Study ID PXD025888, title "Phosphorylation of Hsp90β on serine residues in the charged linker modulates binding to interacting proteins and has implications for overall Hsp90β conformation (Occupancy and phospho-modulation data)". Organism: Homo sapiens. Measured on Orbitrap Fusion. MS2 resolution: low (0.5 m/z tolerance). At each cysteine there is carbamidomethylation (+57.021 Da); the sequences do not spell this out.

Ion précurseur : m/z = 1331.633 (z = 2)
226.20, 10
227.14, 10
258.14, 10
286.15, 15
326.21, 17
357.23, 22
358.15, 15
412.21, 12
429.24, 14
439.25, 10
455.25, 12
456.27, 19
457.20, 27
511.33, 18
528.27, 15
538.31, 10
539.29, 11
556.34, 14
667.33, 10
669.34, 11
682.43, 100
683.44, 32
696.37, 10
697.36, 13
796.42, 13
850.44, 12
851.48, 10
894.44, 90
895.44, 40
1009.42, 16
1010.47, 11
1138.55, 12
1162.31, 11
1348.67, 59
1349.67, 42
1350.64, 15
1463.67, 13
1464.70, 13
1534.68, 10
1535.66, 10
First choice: VWGNVGTVEWADPIEDPDPEVMAK[Label:13C(6)15N(2)]
Chance of being right: 99%
Formula: C113[13C]6H176N26[15N]2O39S | Calculated monoisotopic mass: 2661.2512 Da | Order not shown by the fragments: V1-W2, G3-N4, G6-W10, P13-I14, P17-D18, P19-E20, A23-K24
Assignments:
y_2	226.20
y_3	357.23
y_4	456.27
y_6	682.43
y_8	894.44
y_9	1009.42
y_10	1138.55
y_12	1348.67
y_13	1463.67
y_14	1534.68
b_2	286.15
b_4	457.20
b_5	556.34
b_5-H2O	538.31
b_5-NH3	539.29
b_7-H2O	696.37
b_7-NH3	697.36
b_8-NH3	796.42
a_2	258.14
a_4	429.24
a_5	528.27
b_4-H2O or y_4-NH3	439.25
y_6 isotope	683.44
y_8 isotope	895.44
y_9 isotope	1010.47
y_12 isotope	1349.67
y_13 isotope	1464.70
y_14 isotope	1535.66